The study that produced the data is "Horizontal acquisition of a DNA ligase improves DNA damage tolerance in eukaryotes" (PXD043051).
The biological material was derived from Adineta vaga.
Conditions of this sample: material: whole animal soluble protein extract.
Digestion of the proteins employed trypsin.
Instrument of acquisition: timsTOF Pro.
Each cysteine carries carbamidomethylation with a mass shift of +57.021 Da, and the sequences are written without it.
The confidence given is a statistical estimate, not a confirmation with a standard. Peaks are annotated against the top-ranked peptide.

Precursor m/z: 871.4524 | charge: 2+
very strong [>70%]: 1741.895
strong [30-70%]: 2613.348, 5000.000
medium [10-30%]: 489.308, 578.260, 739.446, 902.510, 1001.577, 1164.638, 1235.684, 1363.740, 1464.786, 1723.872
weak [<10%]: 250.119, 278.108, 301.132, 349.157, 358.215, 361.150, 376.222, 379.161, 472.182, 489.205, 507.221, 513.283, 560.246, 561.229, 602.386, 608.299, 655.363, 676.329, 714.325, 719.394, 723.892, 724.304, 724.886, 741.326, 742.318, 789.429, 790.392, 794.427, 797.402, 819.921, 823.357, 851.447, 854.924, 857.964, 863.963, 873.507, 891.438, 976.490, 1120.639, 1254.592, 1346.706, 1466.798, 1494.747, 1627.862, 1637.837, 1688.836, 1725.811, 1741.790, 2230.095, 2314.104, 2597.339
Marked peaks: {"1741.90": "precursor", "1464.79": "y12", "902.51": "y7", "1164.64": "y9", "1235.68": "y10", "578.26": "b5", "1001.58": "y8", "739.45": "y6", "1363.74": "y11", "489.31": "y4", "1627.86": "y13", "602.39": "y5", "379.16": "b3", "489.21": "b4-H2O", "250.12": "a2", "376.22": "y3", "507.22": "b4", "724.30": "b6-NH3", "560.25": "b5-H2O", "1494.75": "b12", "561.23": "b5-NH3", "823.36": "b7-NH3", "741.33": "b6", "723.89": "y12-H2O++", "278.11": "b2", "513.28": "internal VYHL", "361.15": "b3-H2O", "358.22": "y3-H2O", "1346.71": "y11-NH3"}
Proposed peptide: NYTQAYVYHLIQTK
Estimated probability: 0.99
Molecular formula: C81H120N20O23
Explained intensity: 59%
Backbone bonds with an ion: 12 of 13
Order not shown by the fragments: T13-K14